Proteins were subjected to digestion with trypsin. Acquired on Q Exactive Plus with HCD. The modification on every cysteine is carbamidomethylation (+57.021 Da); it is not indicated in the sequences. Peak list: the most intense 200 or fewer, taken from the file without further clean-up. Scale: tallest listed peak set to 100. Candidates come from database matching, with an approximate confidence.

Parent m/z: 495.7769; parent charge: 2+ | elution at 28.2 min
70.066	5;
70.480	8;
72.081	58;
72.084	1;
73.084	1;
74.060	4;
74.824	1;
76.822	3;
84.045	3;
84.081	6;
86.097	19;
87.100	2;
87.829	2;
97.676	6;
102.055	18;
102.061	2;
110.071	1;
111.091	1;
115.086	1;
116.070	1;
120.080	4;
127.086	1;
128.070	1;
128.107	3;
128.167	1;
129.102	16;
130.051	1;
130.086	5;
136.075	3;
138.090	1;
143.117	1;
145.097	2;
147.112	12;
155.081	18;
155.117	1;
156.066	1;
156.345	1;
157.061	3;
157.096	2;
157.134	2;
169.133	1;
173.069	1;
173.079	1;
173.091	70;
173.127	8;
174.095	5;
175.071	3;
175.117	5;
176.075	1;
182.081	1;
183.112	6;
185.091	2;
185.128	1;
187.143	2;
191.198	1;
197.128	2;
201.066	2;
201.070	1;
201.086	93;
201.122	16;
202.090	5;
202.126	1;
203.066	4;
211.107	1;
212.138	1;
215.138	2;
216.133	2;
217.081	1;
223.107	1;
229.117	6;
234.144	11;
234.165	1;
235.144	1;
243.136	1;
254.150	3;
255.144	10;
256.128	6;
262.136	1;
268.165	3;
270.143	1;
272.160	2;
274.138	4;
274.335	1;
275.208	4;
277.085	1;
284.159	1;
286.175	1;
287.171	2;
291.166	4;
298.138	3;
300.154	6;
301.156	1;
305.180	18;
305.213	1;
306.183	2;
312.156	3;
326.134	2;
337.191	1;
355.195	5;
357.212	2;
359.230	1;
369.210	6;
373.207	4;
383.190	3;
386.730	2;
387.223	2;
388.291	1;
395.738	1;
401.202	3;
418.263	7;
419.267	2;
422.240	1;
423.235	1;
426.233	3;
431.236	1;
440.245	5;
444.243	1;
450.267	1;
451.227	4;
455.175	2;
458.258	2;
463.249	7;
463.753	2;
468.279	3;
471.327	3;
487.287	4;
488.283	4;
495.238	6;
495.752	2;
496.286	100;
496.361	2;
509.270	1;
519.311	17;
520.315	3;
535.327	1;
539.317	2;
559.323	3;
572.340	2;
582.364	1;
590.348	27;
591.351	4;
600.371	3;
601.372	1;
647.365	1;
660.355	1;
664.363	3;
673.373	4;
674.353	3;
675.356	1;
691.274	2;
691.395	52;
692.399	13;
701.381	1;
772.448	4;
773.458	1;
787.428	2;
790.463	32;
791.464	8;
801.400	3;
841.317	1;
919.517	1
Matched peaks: y1 = 147.112, y2 = 234.144, y3 = 305.180, y4 = 418.263, y5 = 519.311, y6 = 590.348, y7 = 691.395, y8 = 790.463, y8++ = 395.738, b2 = 201.086, b3 = 300.154, b4 = 401.202, y1-H2O = 129.102, y1-NH3 = 130.086, y2-H2O = 216.133, y3-H2O = 287.171, y6-H2O = 572.340, y8-H2O = 772.448, y8-H2O++ = 386.730, y8-NH3++ = 387.223, b4-H2O = 383.190, a2 = 173.091, a3 = 272.160, a4 = 373.207, internal IA-CO = 157.134, internal VT-CO = 173.127, internal VT-H2O = 183.112, internal IA = 185.128, internal TI-CO = 187.143, internal TI-H2O = 197.128, internal VT = 201.122, internal TI = 215.138, internal Q(deam)V = 229.117, internal TAT-H2O = 256.128, internal ATI-H2O = 268.165, internal TAT = 274.138, internal ATI = 286.175, internal ATIA = 357.212, imm. V = 72.081, imm. T = 74.060, imm. K-NH3 = 84.081, imm. L/I = 86.097, imm. V 13C = 73.084, imm. L/I 13C = 87.100, a2 13C = 174.095, b2 13C = 202.090, internal VT 13C = 202.126, y2 13C = 235.144, b3 13C = 301.156, y3 13C = 306.183, y4 13C = 419.267, y5 13C = 520.315, y6 13C = 591.351, y7 13C = 692.399, y8-H2O 13C = 773.458, y8 13C = 791.464
Interpretation: AQ(deam)VTATIASK [98%]
Modifications: deamidation on Q2
Formula: C42H75N11O16
Calculated monoisotopic mass: 989.5393 Da
Precursor mass error: -0.1 ppm
Matched intensity: 61%
Cleavages seen: 8 of 9
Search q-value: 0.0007
Neutral mass: 989.539 Da
Order not shown by the fragments: A1-Q2